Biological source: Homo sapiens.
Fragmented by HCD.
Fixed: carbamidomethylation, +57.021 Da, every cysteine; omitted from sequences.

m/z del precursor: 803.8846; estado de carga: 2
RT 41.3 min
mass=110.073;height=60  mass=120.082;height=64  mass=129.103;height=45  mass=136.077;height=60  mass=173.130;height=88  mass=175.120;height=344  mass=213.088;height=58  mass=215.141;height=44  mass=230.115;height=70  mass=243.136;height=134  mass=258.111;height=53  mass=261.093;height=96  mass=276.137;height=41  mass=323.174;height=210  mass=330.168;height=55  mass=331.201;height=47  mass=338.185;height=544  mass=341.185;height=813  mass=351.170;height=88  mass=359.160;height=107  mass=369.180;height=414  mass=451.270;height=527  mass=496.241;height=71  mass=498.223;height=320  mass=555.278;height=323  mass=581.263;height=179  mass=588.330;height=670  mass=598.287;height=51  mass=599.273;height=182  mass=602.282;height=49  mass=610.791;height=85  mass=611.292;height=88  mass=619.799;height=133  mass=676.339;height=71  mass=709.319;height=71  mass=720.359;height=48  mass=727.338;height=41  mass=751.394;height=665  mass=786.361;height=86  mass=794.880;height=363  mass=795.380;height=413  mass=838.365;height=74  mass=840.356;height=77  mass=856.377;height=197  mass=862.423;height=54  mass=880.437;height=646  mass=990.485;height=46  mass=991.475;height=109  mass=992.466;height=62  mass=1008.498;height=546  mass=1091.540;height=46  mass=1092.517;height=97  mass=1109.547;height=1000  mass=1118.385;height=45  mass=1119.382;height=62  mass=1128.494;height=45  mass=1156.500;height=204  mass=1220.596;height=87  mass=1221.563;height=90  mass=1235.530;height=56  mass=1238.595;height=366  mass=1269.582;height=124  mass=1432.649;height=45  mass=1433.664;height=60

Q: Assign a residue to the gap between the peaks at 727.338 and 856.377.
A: The separation is 129.039, consistent with glutamate (E) at residue mass 129.043.

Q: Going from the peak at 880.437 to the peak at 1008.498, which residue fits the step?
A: With a residue mass of 128.059, glutamine (Q) matches the gap of 128.061.

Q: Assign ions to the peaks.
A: 175.120 = y1; 338.185 = y2; 451.270 = y3; 588.330 = y4; 751.394 = y5; 880.437 = y6; 1008.498 = y7; 1109.547 = y8; 555.278 = y8++; 1238.595 = y9; 619.799 = y9++; 676.339 = y10++; 369.180 = b4; 498.223 = b5; 599.273 = b6; 727.338 = b7; 856.377 = b8; 1156.500 = b10; 1269.582 = b11; 1432.649 = b12; 862.423 = y6-H2O; 990.485 = y7-H2O; 991.475 = y7-NH3; 496.241 = y7-NH3++; 1091.540 = y8-H2O; 1092.517 = y8-NH3; 1221.563 = y9-NH3; 610.791 = y9-H2O++; 351.170 = b4-H2O; 581.263 = b6-H2O; 709.319 = b7-H2O; 838.365 = b8-H2O; 341.185 = a4; 794.880 = precursor-H2O++; 215.141 = int(LE-CO); 230.115 = int(TQ); 243.136 = int(LE); 258.111 = int(QE); 330.168 = int(SLE); 359.160 = int(ETQ); 110.073 = immonium H; 136.077 = immonium Y; 611.292 = y9-H2O++ isotope; 795.380 = precursor-H2O++ isotope; 1433.664 = b12 isotope

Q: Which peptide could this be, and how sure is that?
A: (pyro)-QGSLETQEYHLYR (near certain)

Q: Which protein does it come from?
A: Leukocyte immunoglobulin-like receptor subfamily A member 3 (LILRA3, Q8N6C8), residues 50 to 62.